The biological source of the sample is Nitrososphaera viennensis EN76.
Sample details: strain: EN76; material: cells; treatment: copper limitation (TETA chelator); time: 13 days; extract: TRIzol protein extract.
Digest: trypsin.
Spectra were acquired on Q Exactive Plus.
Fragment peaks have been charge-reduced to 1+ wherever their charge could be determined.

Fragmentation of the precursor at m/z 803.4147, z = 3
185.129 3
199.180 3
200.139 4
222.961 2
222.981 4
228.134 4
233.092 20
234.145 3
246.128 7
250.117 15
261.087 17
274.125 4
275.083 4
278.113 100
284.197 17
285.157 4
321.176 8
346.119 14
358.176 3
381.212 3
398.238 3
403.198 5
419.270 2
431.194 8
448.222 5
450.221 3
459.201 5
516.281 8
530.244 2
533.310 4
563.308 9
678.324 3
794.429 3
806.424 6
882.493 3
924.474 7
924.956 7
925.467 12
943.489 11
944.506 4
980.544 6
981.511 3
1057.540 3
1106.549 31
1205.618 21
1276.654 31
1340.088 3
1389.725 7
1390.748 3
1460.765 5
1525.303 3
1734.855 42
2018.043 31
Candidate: YNLGLIC[Carbamidomethyl]NALAVYHKDLESSK [99%]
Precursor mass error: +0.7 ppm | Bonds covered: 17 of 20 | Precursor neutral mass: 2407.222 Da | Residues the ladder does not order: Y1-N2, C7-N8, S20-K21
Fragment annotation: 234.145 (y2), 321.176 (y3), 450.221 (y4), 563.308 (y5), 678.324 (y6), 806.424 (y7), 943.489 (y8), 1106.549 (y9), 1205.618 (y10), 1276.654 (y11), 1389.725 (y12), 1460.765 (y13), 1734.855 (y15), 924.474 (y16++), 2018.043 (y18), 278.113 (b2), 448.222 (b4), 925.467 (y8-H2O), 1057.540 (y19-NH3++), 261.087 (b2-NH3), 431.194 (b4-NH3), 250.117 (a2), 185.129 (int. AL), 200.139 (int. NL-CO), 228.134 (int. NL), 246.128 (int. IC[Carbamidomethyl]-CO), 274.125 (int. IC[Carbamidomethyl]), 275.083 (int. C[Carbamidomethyl]N), 284.197 (int. LGL), 285.157 (int. NLG), 346.119 (int. C[Carbamidomethyl]NA), 398.238 (int. NLGL), 459.201 (int. IC[Carbamidomethyl]NA)